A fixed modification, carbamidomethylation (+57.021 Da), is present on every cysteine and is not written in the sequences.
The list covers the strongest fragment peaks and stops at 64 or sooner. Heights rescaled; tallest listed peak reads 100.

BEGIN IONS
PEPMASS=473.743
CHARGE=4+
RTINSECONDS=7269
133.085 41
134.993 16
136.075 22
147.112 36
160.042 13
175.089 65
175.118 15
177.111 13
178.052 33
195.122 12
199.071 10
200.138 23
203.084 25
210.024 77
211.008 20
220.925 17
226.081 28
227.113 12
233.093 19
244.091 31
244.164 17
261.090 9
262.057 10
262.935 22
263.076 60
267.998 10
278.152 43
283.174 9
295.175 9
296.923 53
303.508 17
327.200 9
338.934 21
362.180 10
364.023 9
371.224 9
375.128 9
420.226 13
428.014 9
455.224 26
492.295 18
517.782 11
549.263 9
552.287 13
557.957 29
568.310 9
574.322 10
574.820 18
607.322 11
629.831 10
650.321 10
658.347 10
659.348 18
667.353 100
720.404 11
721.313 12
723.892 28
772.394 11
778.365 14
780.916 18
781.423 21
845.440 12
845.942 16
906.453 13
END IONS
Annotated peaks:
ion	m/z
y1	147.112
y2	278.152
y6	778.365
y7	906.453
y8²⁺	517.782
y9²⁺	574.322
y11²⁺	667.353
y12²⁺	723.892
y13²⁺	780.916
y14²⁺	845.440
b2	203.084
y10-H2O²⁺	629.831
y11-H2O²⁺	658.347
y13-NH3²⁺	772.394
a2	175.089
int(ELK)	371.224
y13²⁺ iso1	781.423
y14²⁺ iso1	845.942
Call: AMENIGELKKEIEEMK
P(correct): 0.99
Modifications: none; Formula: C80H138N20O28S2; Theoretical neutral mass: 1890.9431 Da; Matched intensity: 34%; Bond coverage: 10 of 15; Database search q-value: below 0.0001

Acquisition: The study covers Homo sapiens and Mus musculus. enzyme=trypsin. Measurements were performed with Q Exactive as the instrument.